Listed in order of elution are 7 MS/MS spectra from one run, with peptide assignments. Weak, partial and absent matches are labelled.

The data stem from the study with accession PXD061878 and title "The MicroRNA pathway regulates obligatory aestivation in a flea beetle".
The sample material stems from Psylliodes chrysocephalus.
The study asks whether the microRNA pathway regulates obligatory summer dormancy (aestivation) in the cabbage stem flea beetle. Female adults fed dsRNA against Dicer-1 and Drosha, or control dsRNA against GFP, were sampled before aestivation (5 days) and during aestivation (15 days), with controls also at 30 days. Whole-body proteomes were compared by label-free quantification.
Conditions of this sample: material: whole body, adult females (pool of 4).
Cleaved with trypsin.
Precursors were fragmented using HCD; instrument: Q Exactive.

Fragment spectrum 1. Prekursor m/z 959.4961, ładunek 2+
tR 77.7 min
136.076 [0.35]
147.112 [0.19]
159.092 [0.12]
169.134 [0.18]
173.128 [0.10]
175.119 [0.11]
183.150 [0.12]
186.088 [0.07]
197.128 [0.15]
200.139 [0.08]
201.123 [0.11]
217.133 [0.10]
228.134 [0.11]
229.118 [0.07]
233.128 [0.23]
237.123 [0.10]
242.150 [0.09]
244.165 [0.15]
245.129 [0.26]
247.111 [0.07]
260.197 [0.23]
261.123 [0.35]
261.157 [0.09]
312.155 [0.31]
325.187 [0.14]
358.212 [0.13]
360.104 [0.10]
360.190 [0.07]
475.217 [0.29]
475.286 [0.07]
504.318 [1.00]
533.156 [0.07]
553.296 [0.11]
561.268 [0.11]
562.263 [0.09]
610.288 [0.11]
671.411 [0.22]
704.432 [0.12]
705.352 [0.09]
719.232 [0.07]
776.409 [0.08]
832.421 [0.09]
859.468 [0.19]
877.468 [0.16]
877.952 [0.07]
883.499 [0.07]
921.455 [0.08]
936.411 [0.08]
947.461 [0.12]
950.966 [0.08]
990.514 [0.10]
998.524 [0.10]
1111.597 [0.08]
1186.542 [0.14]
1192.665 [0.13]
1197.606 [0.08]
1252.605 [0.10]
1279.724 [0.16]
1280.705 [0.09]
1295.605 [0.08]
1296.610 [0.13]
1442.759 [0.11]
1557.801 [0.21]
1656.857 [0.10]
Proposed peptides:
  YPVDYSTC[+57.0215]LITVPFIK isolated at M+2, probable
Chemical formula: C91H138N18O25S | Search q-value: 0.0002 | Taxon: Psylliodes chrysocephalus | Measured neutral mass: 1916.978 Da (M+2 peak) | Residues the ladder does not order: Y1-P2, Y5-I10, T11-V12, P13-F14
Peak labels: 504.318: y4 | 136.076: Imm-Y | 261.123: b2 | 312.155: int(PVD) | 475.217: b4 | 260.197: y2 | 233.128: a2 | 147.112: y1 | 358.212: int(PFI) | 1296.610: b11-H2O 13C | 704.432: y6 | 1295.605: b11-H2O | 360.190: b3

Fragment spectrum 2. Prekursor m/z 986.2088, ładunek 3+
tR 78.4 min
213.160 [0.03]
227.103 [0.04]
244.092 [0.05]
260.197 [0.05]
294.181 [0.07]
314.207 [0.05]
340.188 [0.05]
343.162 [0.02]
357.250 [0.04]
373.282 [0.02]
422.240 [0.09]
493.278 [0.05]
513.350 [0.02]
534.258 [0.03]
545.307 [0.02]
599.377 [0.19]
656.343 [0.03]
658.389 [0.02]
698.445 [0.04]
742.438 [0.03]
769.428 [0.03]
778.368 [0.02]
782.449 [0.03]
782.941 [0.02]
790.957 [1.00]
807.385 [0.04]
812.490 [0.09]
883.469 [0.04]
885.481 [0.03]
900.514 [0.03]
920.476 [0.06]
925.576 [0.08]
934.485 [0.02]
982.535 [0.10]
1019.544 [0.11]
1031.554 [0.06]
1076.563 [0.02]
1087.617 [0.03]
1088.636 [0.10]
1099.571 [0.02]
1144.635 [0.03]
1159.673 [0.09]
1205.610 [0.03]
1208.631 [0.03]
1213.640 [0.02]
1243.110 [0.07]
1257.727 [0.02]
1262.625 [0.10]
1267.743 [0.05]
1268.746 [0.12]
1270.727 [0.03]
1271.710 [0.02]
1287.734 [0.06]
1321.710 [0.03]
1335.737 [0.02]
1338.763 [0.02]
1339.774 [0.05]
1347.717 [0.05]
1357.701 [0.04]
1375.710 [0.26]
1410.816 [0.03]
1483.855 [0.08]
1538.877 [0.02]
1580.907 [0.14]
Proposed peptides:
  LKADESYLVGEGLPPVQAYLNVPEIIK isolated at M+1, confident
Chemical formula: C137H219N31O41 | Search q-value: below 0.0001 | Taxon: Psylliodes chrysocephalus | Measured neutral mass: 2955.605 Da (M+1 peak) | Residues the ladder does not order: L1-Y7, P15-V16, P23-E24, I26-K27
Peak labels: 790.957: y14²⁺ | 1375.710: b13 | 599.377: y5 | 1580.907: y14 | 1019.544: b9 | 1088.636: y9 | 1262.625: b12 | 812.490: y7 | 1159.673: y10 | 422.240: int(PPVQ) | 925.576: y8 | 1483.855: y13 | 294.181: int(PPV) | 1287.734: y11 | 920.476: b8 | 340.188: int(PEI) | 260.197: y2 | 493.278: int(PPVQA) | 244.092: int(GEG) | 1347.717: a13 | 698.445: y6 | 807.385: b7 | 227.103: int(PE) | 782.449: y14-NH3²⁺ | 1205.610: b11 | 213.160: int(LV) | 656.343: int(PPVQAY) | 1076.563: b10 | 373.282: y3 | 343.162: int(VGEG)

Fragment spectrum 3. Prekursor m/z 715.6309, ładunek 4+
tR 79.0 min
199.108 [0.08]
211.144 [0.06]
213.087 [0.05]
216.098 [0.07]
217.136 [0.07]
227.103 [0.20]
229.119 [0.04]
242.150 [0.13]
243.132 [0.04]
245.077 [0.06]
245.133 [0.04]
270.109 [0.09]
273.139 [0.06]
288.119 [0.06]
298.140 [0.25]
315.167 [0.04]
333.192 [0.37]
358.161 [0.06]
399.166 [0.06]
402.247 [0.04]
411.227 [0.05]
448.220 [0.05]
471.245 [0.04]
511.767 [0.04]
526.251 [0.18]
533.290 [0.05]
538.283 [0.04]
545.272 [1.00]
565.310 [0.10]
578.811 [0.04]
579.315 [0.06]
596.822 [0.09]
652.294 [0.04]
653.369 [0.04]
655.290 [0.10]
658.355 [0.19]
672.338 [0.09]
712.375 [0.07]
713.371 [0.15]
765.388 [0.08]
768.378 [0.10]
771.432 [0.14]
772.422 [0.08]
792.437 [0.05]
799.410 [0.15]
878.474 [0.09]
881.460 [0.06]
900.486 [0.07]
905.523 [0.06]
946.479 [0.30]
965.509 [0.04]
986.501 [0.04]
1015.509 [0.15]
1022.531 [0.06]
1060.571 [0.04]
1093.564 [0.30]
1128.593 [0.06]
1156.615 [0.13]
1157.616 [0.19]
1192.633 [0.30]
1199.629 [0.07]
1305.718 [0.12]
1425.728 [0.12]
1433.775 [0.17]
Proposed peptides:
  ASEIGGHILSGAVIQPEALDELIPDWK isolated at M+1, confident
Chemical formula: C129H204N32O41 | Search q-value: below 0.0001 | Taxon: Psylliodes chrysocephalus | Measured neutral mass: 2858.494 Da (M+1 peak) | Residues the ladder does not order: A1-E3, I4-I8, P16-E17, W26-K27
Peak labels: 545.272: y4 | 333.192: y2 | 1192.633: b13 | 1093.564: b12 | 298.140: int(PEA) | 227.103: int(PE) | 1157.616: b23²⁺ | 658.355: y5 | 526.251: int(PEALD) | 1433.775: b15 | 1015.509: y8 | 713.371: y12²⁺ | 771.432: y6 | 242.150: int(IQ) | 1425.728: y12 | 1305.718: b14 | 655.290: int(PEALDE) | 878.474: b9 | 270.109: b3-H2O | 596.822: b13²⁺ | 199.108: int(PE-CO) | 765.388: b8 | 900.486: y7 | 1199.629: y10 | 216.098: y3-NH3²⁺ | 211.144: int(IP) | 358.161: int(LDE) | 1128.593: y9 | 1022.531: b11 | 399.166: int(PDW) | 273.139: y4²⁺ | 245.077: int(DE) | 288.119: b3 | 213.087: int(PD) | 448.220: y3 | 411.227: int(PEAL) | 471.245: int(LDEL) | 229.119: int(LD) | 538.283: b12-H2O²⁺ | 965.509: b10 | 315.167: int(SGAV) | 511.767: b11²⁺ | 243.132: int(EI)

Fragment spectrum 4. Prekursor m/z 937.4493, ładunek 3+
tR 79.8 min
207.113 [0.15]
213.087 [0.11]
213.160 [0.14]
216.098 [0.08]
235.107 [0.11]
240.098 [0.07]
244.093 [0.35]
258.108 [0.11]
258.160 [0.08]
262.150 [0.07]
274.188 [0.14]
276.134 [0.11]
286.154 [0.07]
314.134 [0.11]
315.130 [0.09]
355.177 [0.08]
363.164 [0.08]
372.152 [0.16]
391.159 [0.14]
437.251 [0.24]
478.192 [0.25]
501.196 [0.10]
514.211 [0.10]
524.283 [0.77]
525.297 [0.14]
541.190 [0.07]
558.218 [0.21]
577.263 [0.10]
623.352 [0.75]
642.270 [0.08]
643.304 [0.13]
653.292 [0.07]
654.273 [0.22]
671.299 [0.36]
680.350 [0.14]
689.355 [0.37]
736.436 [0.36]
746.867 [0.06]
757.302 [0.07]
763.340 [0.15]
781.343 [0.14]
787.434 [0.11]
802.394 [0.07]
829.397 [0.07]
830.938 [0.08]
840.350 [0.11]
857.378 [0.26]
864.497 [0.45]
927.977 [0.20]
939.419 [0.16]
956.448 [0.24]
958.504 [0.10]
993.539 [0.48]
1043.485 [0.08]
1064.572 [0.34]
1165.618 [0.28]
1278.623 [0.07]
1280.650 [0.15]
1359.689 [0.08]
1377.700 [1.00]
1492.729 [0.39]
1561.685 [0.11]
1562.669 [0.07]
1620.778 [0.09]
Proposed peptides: unknown
Measured neutral mass: 2809.326 Da

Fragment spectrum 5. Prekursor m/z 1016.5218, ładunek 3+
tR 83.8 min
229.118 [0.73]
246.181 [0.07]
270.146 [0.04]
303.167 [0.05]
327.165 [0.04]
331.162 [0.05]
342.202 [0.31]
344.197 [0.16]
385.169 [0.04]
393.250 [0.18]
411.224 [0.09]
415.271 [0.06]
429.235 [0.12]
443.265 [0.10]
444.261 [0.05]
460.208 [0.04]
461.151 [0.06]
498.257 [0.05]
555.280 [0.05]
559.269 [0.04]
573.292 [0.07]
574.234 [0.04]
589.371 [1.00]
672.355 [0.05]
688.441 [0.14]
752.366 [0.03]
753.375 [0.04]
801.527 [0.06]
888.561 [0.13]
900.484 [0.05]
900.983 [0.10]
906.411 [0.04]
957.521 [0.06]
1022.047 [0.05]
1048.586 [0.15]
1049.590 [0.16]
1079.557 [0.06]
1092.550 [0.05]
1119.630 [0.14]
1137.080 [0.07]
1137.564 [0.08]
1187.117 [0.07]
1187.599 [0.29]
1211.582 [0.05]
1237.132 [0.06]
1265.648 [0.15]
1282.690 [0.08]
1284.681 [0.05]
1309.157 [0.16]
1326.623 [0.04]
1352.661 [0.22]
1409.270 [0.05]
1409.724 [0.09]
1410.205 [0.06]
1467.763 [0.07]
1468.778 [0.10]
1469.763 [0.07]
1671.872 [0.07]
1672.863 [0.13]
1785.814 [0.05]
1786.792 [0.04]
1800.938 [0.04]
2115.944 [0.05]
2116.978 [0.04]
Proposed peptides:
  DILSSGVTDDEIKGFGQ[+0.9840]YAC[+57.0215]SLVPVFVK isolated at M+2, probable
Chemical formula: C137H213N31O45S | Taxon: Psylliodes chrysocephalus | Measured neutral mass: 3046.544 Da (M+2 peak) | Residues the ladder does not order: D1-I2, G14-F15, G16-Q17, P24-V25, V27-K28
Peak labels: 589.371: y5 | 229.118: b2 | 342.202: b3 | 1187.599: y21²⁺ | 1352.661: y25²⁺ | 393.250: y3 | 1309.157: y24²⁺ | 1049.590: y9 13C | 344.197: int(PVF) | 1265.648: y23²⁺ | 1048.586: y9 | 688.441: y6 | 1119.630: y10 | 1672.863: y15 | 888.561: y8 | 429.235: b4 | 443.265: int(VPVF) | 900.983: y16²⁺ | 1468.778: y13 | 411.224: b4-H2O | 1282.690: y11 | 573.292: b6 | 1137.080: y20²⁺ | 246.181: y2 | 1079.557: y19²⁺ | 957.521: y17²⁺ | 461.151: int(TDDE) | 1237.132: y22²⁺ | 801.527: y7 | 672.355: b7 | 498.257: b5-H2O | 555.280: b6-H2O | 1022.047: y18²⁺ | 331.162: int(SSGV) | 1800.938: y16

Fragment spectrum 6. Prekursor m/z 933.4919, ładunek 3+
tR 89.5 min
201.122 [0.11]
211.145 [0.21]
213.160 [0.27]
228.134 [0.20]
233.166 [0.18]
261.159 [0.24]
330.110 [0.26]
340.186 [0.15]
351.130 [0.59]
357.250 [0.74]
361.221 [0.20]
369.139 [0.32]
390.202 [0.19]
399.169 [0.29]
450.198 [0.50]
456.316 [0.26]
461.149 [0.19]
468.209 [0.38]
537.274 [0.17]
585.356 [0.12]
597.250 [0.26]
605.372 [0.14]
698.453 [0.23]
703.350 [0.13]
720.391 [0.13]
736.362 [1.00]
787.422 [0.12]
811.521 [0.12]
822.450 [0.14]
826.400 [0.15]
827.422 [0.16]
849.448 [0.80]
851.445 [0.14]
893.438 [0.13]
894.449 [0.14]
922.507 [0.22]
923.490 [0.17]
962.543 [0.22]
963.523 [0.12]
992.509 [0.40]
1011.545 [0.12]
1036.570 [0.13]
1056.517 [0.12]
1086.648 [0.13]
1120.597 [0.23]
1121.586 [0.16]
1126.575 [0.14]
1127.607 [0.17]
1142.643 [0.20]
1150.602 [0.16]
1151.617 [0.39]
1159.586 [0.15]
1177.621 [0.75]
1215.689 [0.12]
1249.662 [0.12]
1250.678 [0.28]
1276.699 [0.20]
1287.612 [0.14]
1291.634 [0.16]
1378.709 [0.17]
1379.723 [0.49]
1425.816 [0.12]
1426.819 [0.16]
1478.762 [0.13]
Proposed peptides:
  IFEFINEVPTMSLVGGTILPYDSVR isolated at M+1, confident
Chemical formula: C129H201N29O38S | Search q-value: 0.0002 | Taxon: Psylliodes chrysocephalus | Measured neutral mass: 2797.454 Da (M+1 peak) | Residues the ladder does not order: I1-F2, I5-E7, P9-L13, G16-T17, P20-D22, S23-R25
Peak labels: 736.362: y6 | 849.448: y7 | 1177.621: y11 | 992.509: b8 | 261.159: b2 | 1120.597: y10 | 962.543: y8 | 1276.699: y12 | 361.221: y3 | 390.202: b3 | 233.166: a2 | 537.274: b4 | 894.449: b7 13C | 893.438: b7

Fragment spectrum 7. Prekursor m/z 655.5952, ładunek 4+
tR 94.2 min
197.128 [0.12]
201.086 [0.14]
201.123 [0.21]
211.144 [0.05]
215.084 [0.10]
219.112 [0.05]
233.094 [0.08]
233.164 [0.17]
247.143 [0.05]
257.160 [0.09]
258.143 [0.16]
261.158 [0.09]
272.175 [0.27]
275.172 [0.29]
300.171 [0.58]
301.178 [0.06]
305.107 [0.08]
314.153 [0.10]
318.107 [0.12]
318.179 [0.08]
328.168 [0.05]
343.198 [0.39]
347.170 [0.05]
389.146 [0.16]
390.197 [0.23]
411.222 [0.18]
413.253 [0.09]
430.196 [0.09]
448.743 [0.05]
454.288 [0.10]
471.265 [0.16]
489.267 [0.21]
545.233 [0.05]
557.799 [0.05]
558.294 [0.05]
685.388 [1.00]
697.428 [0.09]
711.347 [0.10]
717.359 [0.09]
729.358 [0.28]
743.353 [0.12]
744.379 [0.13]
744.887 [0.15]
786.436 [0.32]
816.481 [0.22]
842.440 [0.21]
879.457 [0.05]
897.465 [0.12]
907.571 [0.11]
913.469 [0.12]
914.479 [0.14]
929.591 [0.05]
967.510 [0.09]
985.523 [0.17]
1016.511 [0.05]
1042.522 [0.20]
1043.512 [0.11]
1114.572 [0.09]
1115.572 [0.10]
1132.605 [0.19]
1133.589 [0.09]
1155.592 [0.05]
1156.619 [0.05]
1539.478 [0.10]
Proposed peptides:
  IWISN[+0.9840]GGLAEIMTVFAQTPVVDQK isolated at M+1, probable
Chemical formula: C119H188N28O36S | Taxon: Psylliodes chrysocephalus | Measured neutral mass: 2618.352 Da (M+1 peak) | Residues the ladder does not order: I1-W2, S4-G7, M12-V14, A16-Q17, P19-V20, Q23-K24
Peak labels: 685.388: y6 | 300.171: b2 | 343.198: y6²⁺ | 786.436: y7 | 275.172: y2 | 729.358: b7 | 272.175: a2 | 390.197: y3 | 489.267: y4 | 842.440: b8 | 201.123: int(IS) | 1042.522: b10 | 1132.605: y10 | 411.222: int(PVVD) | 985.523: y9 | 258.143: y2-NH3 | 201.086: int(AE) | 914.479: b9 13C | 913.469: b9 | 197.128: int(PV) | 897.465: y8-NH3 | 1115.572: y10-NH3 | 215.084: int(MT-H2O) | 711.347: b7-H2O | 413.253: b3 | 257.160: y2-H2O | 233.094: int(MT) | 318.179: int(VFA) | 347.170: int(FAQ) | 558.294: y10-NH3²⁺ | 219.112: int(FA) | 557.799: y10-H2O²⁺ | 247.143: int(VF) | 448.743: y8-H2O²⁺ | 1155.592: b11